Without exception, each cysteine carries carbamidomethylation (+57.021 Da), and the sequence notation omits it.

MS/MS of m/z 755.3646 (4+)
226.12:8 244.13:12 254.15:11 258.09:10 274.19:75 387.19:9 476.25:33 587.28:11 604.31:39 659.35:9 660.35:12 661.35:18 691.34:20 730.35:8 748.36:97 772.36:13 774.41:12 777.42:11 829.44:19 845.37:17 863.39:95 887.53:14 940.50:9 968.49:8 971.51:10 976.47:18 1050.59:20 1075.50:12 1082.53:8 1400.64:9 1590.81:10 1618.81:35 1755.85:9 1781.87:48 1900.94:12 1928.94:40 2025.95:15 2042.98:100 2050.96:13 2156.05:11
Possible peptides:
#1 ATVDKPCPVNLTNHAYFNLDGSQSDVR: 0.99
Formula: C129H200N38O44S; Calculated mass: 3017.4301 Da; Precursor error: -0.3 ppm; Matched intensity: 84%; Precursor neutral mass: 3017.429 Da
Assignments:
| m/z | ion |
|---|---|
| 244.13 | internal DK |
| 254.15 | b3-H2O |
| 258.09 | internal PC |
| 274.19 | y2 |
| 387.19 | b4 |
| 476.25 | y4 |
| 587.28 | y5-NH3 |
| 604.31 | y5 |
| 691.34 | y6 |
| 730.35 | y7-H2O |
| 748.36 | y7 |
| 772.36 | b7 |
| 845.37 | y8-H2O |
| 863.39 | y8 |
| 940.50 | a9 |
| 968.49 | b9 |
| 976.47 | y9 |
| 1082.53 | b10 |
| 1400.64 | y12 |
| 1590.81 | a15 |
| 1618.81 | b15 |
| 1781.87 | b16 |
| 1900.94 | a17 |
| 1928.94 | b17 |
| 2025.95 | b18-NH3 |
| 2042.98 | b18 |
| 2050.96 | y18 |
| 2156.05 | b19 |

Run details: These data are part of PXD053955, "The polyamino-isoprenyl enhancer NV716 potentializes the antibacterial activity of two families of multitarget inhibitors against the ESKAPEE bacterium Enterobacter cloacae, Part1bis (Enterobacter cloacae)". The material is from Enterobacter cloacae. Enzymatic digestion was performed using trypsin. Measured on Q Exactive Plus. Multiply charged fragments may be listed at their singly charged m/z, since the data were charge-deconvoluted.